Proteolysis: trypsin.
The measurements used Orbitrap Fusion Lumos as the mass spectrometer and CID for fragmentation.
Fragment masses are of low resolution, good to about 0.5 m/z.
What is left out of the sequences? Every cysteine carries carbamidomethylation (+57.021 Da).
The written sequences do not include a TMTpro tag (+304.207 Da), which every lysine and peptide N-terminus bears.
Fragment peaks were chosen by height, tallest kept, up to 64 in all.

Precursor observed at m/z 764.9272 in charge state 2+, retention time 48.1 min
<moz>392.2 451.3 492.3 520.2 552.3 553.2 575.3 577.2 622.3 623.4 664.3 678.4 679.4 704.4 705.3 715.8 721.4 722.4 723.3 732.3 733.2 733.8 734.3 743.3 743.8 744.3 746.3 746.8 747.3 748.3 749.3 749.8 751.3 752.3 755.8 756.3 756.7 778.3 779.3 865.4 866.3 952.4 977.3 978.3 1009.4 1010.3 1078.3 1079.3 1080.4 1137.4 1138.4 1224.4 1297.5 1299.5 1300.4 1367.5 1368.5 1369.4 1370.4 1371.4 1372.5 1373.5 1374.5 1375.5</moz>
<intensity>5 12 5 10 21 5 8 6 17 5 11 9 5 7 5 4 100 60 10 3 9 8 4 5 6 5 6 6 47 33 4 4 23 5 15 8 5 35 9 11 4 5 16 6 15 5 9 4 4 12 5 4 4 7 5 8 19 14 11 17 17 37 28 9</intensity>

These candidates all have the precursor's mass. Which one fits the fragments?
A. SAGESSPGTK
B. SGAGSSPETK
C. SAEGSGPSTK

Chosen: B (SGAGSSPETK). Matched b and y ions stand at 8 for A, 15 for B and 6 for C.

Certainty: 0.99
Assigned peaks: 392.2 = b1, 451.3 = y1, 492.3 = a3, 520.2 = b3, 552.3 = y2, 553.2 = y2 M+1, 577.2 = b4, 664.3 = b5, 733.2 = b6-H2O, 751.3 = b6, 752.3 = b6 M+1, 755.8 = precursor-H2O 2+, 778.3 = y4, 779.3 = y4 M+1, 865.4 = y5, 866.3 = y5 M+1, 952.4 = y6, 977.3 = b8, 978.3 = b8 M+1, 1009.4 = y7, 1010.3 = y7 M+1, 1078.3 = b9, 1079.3 = b9 M+1, 1080.4 = y8, 1137.4 = y9, 1138.4 = y9 M+1